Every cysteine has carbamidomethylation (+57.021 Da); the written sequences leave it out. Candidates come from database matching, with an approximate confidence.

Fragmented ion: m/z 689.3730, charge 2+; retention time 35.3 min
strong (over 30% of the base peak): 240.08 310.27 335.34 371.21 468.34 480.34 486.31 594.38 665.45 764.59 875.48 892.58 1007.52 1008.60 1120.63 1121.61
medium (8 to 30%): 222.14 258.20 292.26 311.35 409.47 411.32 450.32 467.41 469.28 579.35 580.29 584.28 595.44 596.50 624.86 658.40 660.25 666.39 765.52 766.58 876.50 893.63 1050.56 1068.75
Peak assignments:
310.27	y2
409.47	y3
480.34	y4
594.38	y5
665.45	y6
764.59	y7
892.58	y8
1007.52	y9
1120.63	y10
624.86	y11++
258.20	b2
371.21	b3
486.31	b4
1068.75	b10
292.26	y2-H2O
468.34	b4-H2O
1050.56	b10-H2O
595.44	y5 iso1
666.39	y6 iso1
765.52	y7 iso1
893.63	y8 iso1
1008.60	y9 iso1
1121.61	y10 iso1
Suggested sequence: EKLN[+0.9840]QVANAVYK
Reliability: high, 90%
Alternatives: EKLNQ[+0.9840]VANAVYK - very low, 5%
Calculated monoisotopic mass: 1376.7300 Da; Matched intensity: 73%; Cleavages seen: 10 of 11; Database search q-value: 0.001

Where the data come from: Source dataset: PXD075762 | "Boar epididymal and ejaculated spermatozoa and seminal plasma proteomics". Species of origin: Sus scrofa domesticus. Recorded for this sample: strain: Pietrain; material: epididymal spermatozoa; health: mature fertile; fraction: gel band 15; extract: SDS extraction, SDS-PAGE in-gel tryptic digest. Digestion was done with trypsin. Instrument: LTQ Orbitrap Velos (fragmentation by CID). Expect fragment mass errors of up to 0.5 m/z.